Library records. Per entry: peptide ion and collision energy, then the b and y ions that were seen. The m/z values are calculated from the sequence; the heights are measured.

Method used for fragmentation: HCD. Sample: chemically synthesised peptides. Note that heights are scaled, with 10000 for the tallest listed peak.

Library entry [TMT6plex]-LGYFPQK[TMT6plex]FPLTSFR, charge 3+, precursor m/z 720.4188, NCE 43
1. 175.119; 6499 [y1]
2. 322.187; 1100 [y2]
3. 343.254; 4299 [b1]
4. 400.276; 5801 [b2]
5. 409.219; 1200 [y3]
6. 510.267; 1300 [y4]
7. 563.339; 10000 [b3]
8. 612.869; 600 [y8(2+)]
9. 623.351; 600 [y5]
10. 646.892; 3701 [b7(2+)]
11. 676.898; 400 [y9(2+)]
12. 710.407; 6802 [b4]
13. 720.404; 9702 [y6]
14. 725.424; 3201 [y10(2+)]
15. 798.959; 1100 [y11(2+)]
16. 807.460; 200 [b5]
17. 825.495; 500 [b10(2+)]
18. 867.472; 2100 [y7]
19. 909.001; 800 [y13(2+)]
20. 919.534; 200 [b12(2+)]
21. 935.519; 900 [b6]
22. 993.069; 300 [b13(2+)]
23. 1224.730; 400 [y8]
24. 1352.789; 500 [y9]
25. 1449.842; 1100 [y10]

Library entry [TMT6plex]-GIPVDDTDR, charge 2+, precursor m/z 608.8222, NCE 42
1. 175.119; 10000 [y1]
2. 287.192; 8101 [b1]
3. 290.146; 600 [y2]
4. 391.194; 6401 [y3]
5. 400.276; 8101 [b2]
6. 409.188; 100 [y7(2+)]
7. 497.328; 300 [b3]
8. 506.221; 3201 [y4]
9. 596.397; 700 [b4]
10. 621.247; 300 [y5]
11. 711.424; 1000 [b5]
12. 720.316; 200 [y6]
13. 817.369; 1801 [y7]
14. 826.451; 900 [b6]
15. 930.453; 100 [y8]
16. 1042.525; 500 [b8]

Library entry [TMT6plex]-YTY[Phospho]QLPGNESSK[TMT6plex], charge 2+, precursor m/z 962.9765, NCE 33
1. 376.276; 1600 [y1]
2. 393.234; 2900 [b1]
3. 463.308; 1200 [y2]
4. 474.253; 200 [y7(2+)]
5. 494.281; 1100 [b2]
6. 550.340; 1801 [y3]
7. 679.382; 600 [y4]
8. 737.311; 700 [b3]
9. 793.425; 500 [y5]
10. 850.447; 600 [y6]
11. 865.369; 3101 [b4]
12. 947.500; 10000 [y7]
13. 978.453; 5298 [b5]
14. 1060.584; 1100 [y8]
15. 1075.506; 100 [b6]
16. 1132.528; 200 [b7]
17. 1188.642; 400 [y9]
18. 1246.571; 300 [b8]
19. 1375.613; 400 [b9]
20. 1431.672; 200 [y10]
21. 1532.719; 600 [y11]

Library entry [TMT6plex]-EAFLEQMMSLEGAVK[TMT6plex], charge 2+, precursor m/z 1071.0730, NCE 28
1. 359.213; 3799 [b1]
2. 376.276; 10000 [y1]
3. 430.250; 3899 [b2]
4. 475.344; 3999 [y2]
5. 546.381; 1500 [y3]
6. 577.318; 5200 [b3]
7. 603.403; 8198 [y4]
8. 690.402; 4700 [b4]
9. 732.445; 3999 [y5]
10. 819.445; 5698 [b5]
11. 845.529; 2000 [y6]
12. 932.561; 4600 [y7]
13. 947.504; 4700 [b6]
14. 1063.602; 6001 [y8]
15. 1078.544; 3501 [b7]
16. 1194.642; 2700 [y9]
17. 1209.584; 2400 [b8]
18. 1296.617; 1400 [b9]
19. 1322.701; 2800 [y10]
20. 1409.701; 900 [b10]
21. 1451.744; 2100 [y11]
22. 1538.743; 1801 [b11]
23. 1564.828; 900 [y12]
24. 1595.765; 400 [b12]
25. 1666.802; 900 [b13]
26. 1711.896; 500 [y13]
27. 1765.870; 1100 [b14]

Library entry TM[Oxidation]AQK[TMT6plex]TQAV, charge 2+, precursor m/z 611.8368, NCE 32
1. 249.090; 8799 [b2]
2. 320.127; 3301 [b3]
3. 403.226; 2500 [b5(2+)]
4. 448.186; 1700 [b4]
5. 453.749; 2000 [b6(2+)]
6. 517.779; 4500 [b7(2+)]
7. 553.297; 2400 [b8(2+)]
8. 775.488; 4600 [y5]
9. 805.444; 3201 [b5]
10. 903.546; 3000 [y6]
11. 906.492; 1600 [b6]
12. 974.583; 10000 [y7]

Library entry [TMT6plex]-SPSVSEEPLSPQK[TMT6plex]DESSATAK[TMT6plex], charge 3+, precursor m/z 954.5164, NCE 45
1. 317.202; 10000 [b1]
2. 376.276; 5200 [y1]
3. 414.255; 300 [b2]
4. 447.313; 2900 [y2]
5. 501.287; 5898 [b3]
6. 548.361; 2700 [y3]
7. 600.355; 3799 [b4]
8. 619.398; 1300 [y4]
9. 687.387; 3101 [b5]
10. 697.898; 400 [y9(2+)]
11. 706.430; 1400 [y5]
12. 793.462; 1801 [y6]
13. 810.454; 1000 [y11(2+)]
14. 816.430; 4700 [b6]
15. 853.970; 500 [y12(2+)]
16. 922.504; 1801 [y7]
17. 945.473; 4800 [b7]
18. 959.038; 200 [y14(2+)]
19. 1037.531; 1500 [y8]
20. 1042.525; 900 [b8]
21. 1155.609; 800 [b9]
22. 1224.647; 400 [y19(2+)]
23. 1242.641; 400 [b10]
24. 1243.637; 300 [b20(2+)]
25. 1394.789; 200 [y9]

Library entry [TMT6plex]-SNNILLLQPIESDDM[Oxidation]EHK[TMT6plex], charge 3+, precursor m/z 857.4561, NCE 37
1. 257.171; 900 [y2(2+)]
2. 317.202; 300 [b1]
3. 376.276; 4500 [y1]
4. 395.210; 200 [y4(2+)]
5. 431.245; 800 [b2]
6. 452.723; 300 [y5(2+)]
7. 510.237; 200 [y6(2+)]
8. 513.335; 3601 [y2]
9. 545.288; 6299 [b3]
10. 553.753; 300 [y7(2+)]
11. 618.274; 400 [y8(2+)]
12. 642.377; 1200 [y3]
13. 658.372; 8101 [b4]
14. 723.343; 700 [y10(2+)]
15. 771.456; 10000 [b5]
16. 789.413; 400 [y4]
17. 884.540; 6899 [b6]
18. 904.440; 300 [y5]
19. 997.624; 2000 [b7]
20. 1019.467; 200 [y6]
21. 1106.499; 400 [y7]
22. 1125.683; 1100 [b8]
23. 1235.541; 300 [y8]
24. 1445.678; 300 [y10]

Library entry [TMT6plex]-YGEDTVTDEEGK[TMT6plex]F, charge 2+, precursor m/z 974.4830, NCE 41
1. 393.234; 3601 [b1]
2. 450.255; 1899 [b2]
3. 523.344; 1400 [y2]
4. 579.298; 2500 [b3]
5. 580.366; 4299 [y3]
6. 694.325; 10000 [b4]
7. 709.408; 1801 [y4]
8. 795.372; 3201 [b5]
9. 838.451; 2200 [y5]
10. 891.944; 400 [b12(2+)]
11. 894.441; 1300 [b6]
12. 953.478; 800 [y6]
13. 995.488; 400 [b7]
14. 1054.525; 1300 [y7]
15. 1110.515; 2500 [b8]
16. 1153.594; 300 [y8]
17. 1239.558; 600 [b9]
18. 1254.641; 700 [y9]
19. 1368.600; 200 [b10]